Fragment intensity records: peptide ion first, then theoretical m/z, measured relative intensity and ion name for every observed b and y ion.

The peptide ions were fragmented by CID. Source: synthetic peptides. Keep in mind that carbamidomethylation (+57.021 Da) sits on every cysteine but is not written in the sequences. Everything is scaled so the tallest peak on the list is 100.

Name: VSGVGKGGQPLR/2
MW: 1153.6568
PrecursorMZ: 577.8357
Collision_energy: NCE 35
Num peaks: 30
175.119 6 y1
187.108 4 b2
244.129 13 b3
288.203 2 y2
293.171 2 b7^2
314.182 1 y6^2
343.198 9 b4
378.230 6 y7^2
385.256 23 y3
400.219 11 b5
406.741 23 y8^2
434.238 4 b10^2
456.275 25 y9^2
484.785 64 y10^2
490.780 3 b11^2
513.314 19 y4
528.301 77 y11^2
528.314 77 b6
570.336 21 y5
585.336 4 b7
627.357 100 y6
642.357 5 b8
755.452 20 y7
770.416 15 b9
812.474 75 y8
867.468 3 b10
911.542 5 y9
968.564 11 y10
980.552 10 b11
1055.596 1 y11

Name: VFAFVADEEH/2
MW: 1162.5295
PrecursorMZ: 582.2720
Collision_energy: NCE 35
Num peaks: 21
247.144 35 b2
285.119 2 y2
300.617 1 y5^2
318.181 27 b3
350.151 1 y6^2
414.162 5 y3
423.685 1 y7^2
459.204 6 y8^2
465.250 27 b4
529.189 28 y4
532.738 5 y9^2
564.318 42 b5
600.226 85 y5
635.355 18 b6
699.294 63 y6
750.382 5 b7
846.363 51 y7
879.425 2 b8
917.400 100 y8
1008.467 2 b9
1064.468 4 y9

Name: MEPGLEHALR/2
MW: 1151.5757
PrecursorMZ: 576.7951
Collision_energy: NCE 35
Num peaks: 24
175.119 1 y1
261.090 3 b2
288.203 1 y2
313.174 1 y5^2
358.143 1 b3
359.240 1 y3
369.716 1 y6^2
398.227 1 y7^2
415.165 1 b4
433.197 1 b8^2
446.754 100 y8^2
489.739 1 b9^2
496.299 2 y4
511.275 1 y9^2
528.249 1 b5
625.342 2 y5
657.291 1 b6
738.426 1 y6
794.350 1 b7
795.447 1 y7
865.387 1 b8
892.500 14 y8
978.471 1 b9
1021.543 1 y9

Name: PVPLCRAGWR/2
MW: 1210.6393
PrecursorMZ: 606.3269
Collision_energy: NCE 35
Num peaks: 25
175.119 1 y1
197.128 3 b2
294.181 1 b3
323.183 1 y5^2
361.198 1 y2
362.202 1 b6^2
403.198 1 y6^2
407.265 2 b4
418.220 3 y3
426.231 1 b8^2
459.740 1 y7^2
489.257 7 y4
508.266 100 y8^2
519.271 1 b9^2
557.801 9 y9^2
567.296 1 b5
645.358 2 y5
723.397 3 b6
794.434 1 b7
805.389 1 y6
851.456 1 b8
918.473 1 y7
1015.525 8 y8
1037.535 12 b9
1114.594 1 y9

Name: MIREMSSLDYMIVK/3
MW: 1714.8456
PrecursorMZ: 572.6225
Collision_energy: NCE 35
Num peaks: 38
201.120 3 b3^2
245.132 5 b2
246.181 7 y2
327.188 2 y5^2
331.162 4 b5^2
359.265 6 y3
374.678 7 b6^2
384.702 5 y6^2
401.233 11 b3
418.194 9 b7^2
441.244 21 y7^2
474.736 18 b8^2
484.760 17 y8^2
490.306 14 y4
528.276 8 y9^2
530.276 9 b4
532.249 44 b9^2
593.796 3 y10^2
613.781 5 b10^2
653.369 32 y5
661.316 11 b5
679.301 6 b11^2
735.843 13 b12^2
736.368 29 y12^2
748.348 21 b6
768.396 100 y6
785.377 14 b13^2
792.910 12 y13^2
835.380 25 b7
881.480 15 y7
948.464 4 b8
968.512 7 y8
1055.544 2 y9
1063.491 1 b9
1186.585 1 y10
1226.554 1 b10
1357.595 1 b11
1471.728 1 y12

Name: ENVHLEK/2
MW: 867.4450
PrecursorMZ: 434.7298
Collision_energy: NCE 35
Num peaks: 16
147.113 33 y1
244.093 22 b2
263.653 5 y4^2
276.155 37 y2
297.156 26 b5^2
313.187 12 y5^2
343.161 10 b3
361.677 12 b6^2
370.208 37 y6^2
389.239 84 y3
480.220 14 b4
526.298 100 y4
593.304 28 b5
625.367 54 y5
722.347 51 b6
739.410 4 y6

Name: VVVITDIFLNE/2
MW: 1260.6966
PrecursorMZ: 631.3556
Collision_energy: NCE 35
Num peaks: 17
199.144 5 b2
262.103 25 y2
298.213 14 b3
375.187 14 y3
411.297 14 b4
512.344 11 b5
522.256 100 y4
627.371 1 b6
635.340 1 y5
740.455 90 b7
750.367 13 y6
851.415 17 y7
887.524 22 b8
964.499 9 y8
1000.608 42 b9
1063.567 10 y9
1114.651 10 b10

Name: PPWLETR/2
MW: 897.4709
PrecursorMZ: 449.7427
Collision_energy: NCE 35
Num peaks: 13
175.119 2 y1
195.113 2 b2
276.167 54 y2
352.690 3 y5^2
381.192 3 b3
401.216 100 y6^2
405.209 7 y3
494.276 4 b4
518.293 18 y4
623.319 46 b5
704.373 22 y5
724.366 2 b6
801.425 32 y6

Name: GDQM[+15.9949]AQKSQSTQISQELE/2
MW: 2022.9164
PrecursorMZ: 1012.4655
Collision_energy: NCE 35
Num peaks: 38
301.114 1 b3
390.187 4 y3
448.150 4 b4
518.246 6 y4
519.187 7 b5
539.235 1 b10^2
605.278 29 y5
647.245 18 b6
689.346 1 y12^2
710.330 6 b13^2
718.362 17 y6
753.376 3 y13^2
753.846 3 b14^2
775.340 16 b7
788.894 3 y14^2
817.876 6 b15^2
846.420 19 y7
862.372 20 b8
862.412 20 y15^2
882.397 67 b16^2
926.441 13 y16^2
938.939 78 b17^2
947.468 21 y8
983.955 2 y17^2
990.431 37 b9
1034.500 11 y9
1077.463 20 b10
1162.559 10 y10
1178.511 27 b11
1249.591 20 y11
1306.569 32 b12
1377.686 17 y12
1419.653 100 b13
1505.744 5 y13
1506.685 21 b14
1576.781 7 y14
1634.744 5 b15
1763.786 1 b16

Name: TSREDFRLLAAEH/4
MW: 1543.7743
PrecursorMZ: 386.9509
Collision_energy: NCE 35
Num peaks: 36
143.063 1 y2^2
156.077 5 y1
173.098 1 b3^2
178.582 1 y3^2
189.087 1 b2
214.100 2 y4^2
237.619 1 b4^2
270.492 1 y7^3
270.642 1 y5^2
285.119 1 y2
295.132 2 b5^2
298.147 1 b7^3
319.515 2 y8^3
335.842 3 b8^3
345.188 1 b3
356.156 12 y3
368.667 11 b6^2
373.537 8 b9^3
397.216 1 b10^3
405.235 6 y7^2
420.895 1 b11^3
427.194 11 y4
446.717 3 b7^2
452.905 18 y11^3
463.909 1 b12^3
474.231 1 b4
478.769 40 y8^2
481.916 100 y12^3
503.259 8 b8^2
536.283 4 y9^2
540.278 1 y5
559.801 14 b9^2
589.258 1 b5
595.320 4 b10^2
630.838 4 b11^2
722.371 1 y12^2

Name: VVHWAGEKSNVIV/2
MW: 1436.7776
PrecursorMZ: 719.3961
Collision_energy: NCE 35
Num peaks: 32
231.170 2 y2
330.208 1 y6^2
330.239 1 y3
336.203 6 b3
390.195 1 b7^2
423.240 1 y8^2
444.282 1 y4
454.243 1 b8^2
497.759 1 b9^2
522.282 6 b4
531.314 1 y5
551.798 1 y10^2
554.780 5 b10^2
593.319 11 b5
604.315 53 b11^2
620.328 23 y11^2
650.341 2 b6
659.409 2 y6
660.857 100 b12^2
669.862 3 y12^2
779.383 12 b7
788.451 1 y7
845.473 8 y8
907.478 3 b8
916.510 8 y9
994.510 1 b9
1102.589 8 y10
1108.553 2 b10
1207.622 10 b11
1239.648 1 y11
1320.706 1 b12
1338.716 1 y12